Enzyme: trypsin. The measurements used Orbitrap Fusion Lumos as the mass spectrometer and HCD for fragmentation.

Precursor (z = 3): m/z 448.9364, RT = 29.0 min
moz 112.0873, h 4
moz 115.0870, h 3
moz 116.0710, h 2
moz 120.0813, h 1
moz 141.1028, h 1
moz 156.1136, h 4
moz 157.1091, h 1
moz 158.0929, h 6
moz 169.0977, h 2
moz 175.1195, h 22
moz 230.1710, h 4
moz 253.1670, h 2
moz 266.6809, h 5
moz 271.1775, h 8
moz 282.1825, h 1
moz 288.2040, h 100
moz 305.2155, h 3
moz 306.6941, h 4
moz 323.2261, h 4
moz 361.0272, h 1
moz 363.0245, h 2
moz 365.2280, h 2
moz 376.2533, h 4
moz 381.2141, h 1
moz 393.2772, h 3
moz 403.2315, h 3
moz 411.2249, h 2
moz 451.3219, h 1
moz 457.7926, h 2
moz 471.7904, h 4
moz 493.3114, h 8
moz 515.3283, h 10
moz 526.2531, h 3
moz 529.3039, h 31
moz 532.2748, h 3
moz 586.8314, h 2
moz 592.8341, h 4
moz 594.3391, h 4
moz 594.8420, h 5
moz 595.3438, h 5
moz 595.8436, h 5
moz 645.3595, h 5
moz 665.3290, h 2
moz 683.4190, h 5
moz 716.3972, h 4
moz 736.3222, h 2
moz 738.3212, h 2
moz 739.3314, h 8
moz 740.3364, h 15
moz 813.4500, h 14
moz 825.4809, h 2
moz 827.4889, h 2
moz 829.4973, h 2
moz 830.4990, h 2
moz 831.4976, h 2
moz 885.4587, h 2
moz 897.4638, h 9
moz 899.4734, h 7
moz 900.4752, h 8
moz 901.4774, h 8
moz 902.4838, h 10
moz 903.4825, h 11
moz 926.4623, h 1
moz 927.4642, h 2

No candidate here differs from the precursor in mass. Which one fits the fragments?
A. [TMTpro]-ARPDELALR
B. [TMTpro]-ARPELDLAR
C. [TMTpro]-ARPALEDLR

C fits best. Count of matched b and y ions: 7 for A, 5 for B and 11 for C.

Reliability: 99%
Annotated peaks:
- y1, 175.1195
- y2, 288.2040
- y3, 403.2315
- y4, 532.2748
- y5, 645.3595
- y6, 716.3972
- y7, 813.4500
- b1, 376.2533
- b2^2, 266.6809
- b6^2, 471.7904
- b7^2, 529.3039
- y1-H2O, 157.1091
- y1-NH3, 158.0929
- y2-NH3, 271.1775
- b2-NH3, 515.3283
- b3-NH3^2, 306.6941
- b4-NH3, 683.4190
- PA-CO internal, 141.1028
- PA internal, 169.0977
- PAL internal, 282.1825
- PALE internal, 411.2249
- PALED internal, 526.2531
- immonium R-NH3, 112.0873
- tag ion, 305.2155